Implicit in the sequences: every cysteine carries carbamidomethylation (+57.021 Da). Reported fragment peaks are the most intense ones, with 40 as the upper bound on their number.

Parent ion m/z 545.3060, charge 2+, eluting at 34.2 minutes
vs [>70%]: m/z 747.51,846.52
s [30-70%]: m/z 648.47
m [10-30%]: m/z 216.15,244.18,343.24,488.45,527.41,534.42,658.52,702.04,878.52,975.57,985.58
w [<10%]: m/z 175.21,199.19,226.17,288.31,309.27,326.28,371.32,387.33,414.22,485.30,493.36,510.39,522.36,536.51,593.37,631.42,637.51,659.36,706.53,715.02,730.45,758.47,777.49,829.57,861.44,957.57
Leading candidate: NEVVNFVLR
Confidence: 0.99
Elemental formula: C49H80N14O14; Intensity explained: 72%; Bonds covered: 8 of 8; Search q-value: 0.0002
Peak labels: {"175.21": "y(1)", "216.15": "a(2)", "226.17": "b(2)-H2O", "244.18": "b(2)", "288.31": "y(2)", "326.28": "b(3)-NH3", "343.24": "b(3)", "387.33": "y(3)", "414.22": "a(4)", "488.45": "y(8)^2", "534.42": "y(4)", "536.51": "prec-H2O^2", "631.42": "y(5)-NH3", "648.47": "y(5)", "730.45": "y(6)-NH3", "747.51": "y(6)", "829.57": "y(7)-NH3", "846.52": "y(7)", "957.57": "y(8)-H2O", "975.57": "y(8)"}

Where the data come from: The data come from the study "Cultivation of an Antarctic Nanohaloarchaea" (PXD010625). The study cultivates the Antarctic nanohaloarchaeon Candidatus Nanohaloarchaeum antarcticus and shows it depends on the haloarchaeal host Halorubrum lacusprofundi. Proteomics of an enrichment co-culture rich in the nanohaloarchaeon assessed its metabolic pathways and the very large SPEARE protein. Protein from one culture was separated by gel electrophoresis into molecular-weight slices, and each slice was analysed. Sample details: run type: fraction series; organism: Candidatus Nanohaloarchaeum antarcticus with Halorubrum lacusprofundi (enrichment co-culture); material: cells (whole cell protein extract); extract: SDS-PAGE gel slice, in-gel trypsin digest; fraction: gel slice 52-95 kDa. Digestion of the proteins employed trypsin. What were the spectra measured on? Orbitrap Fusion Lumos. Fragments were measured at unit resolution, so match them within 0.5 m/z.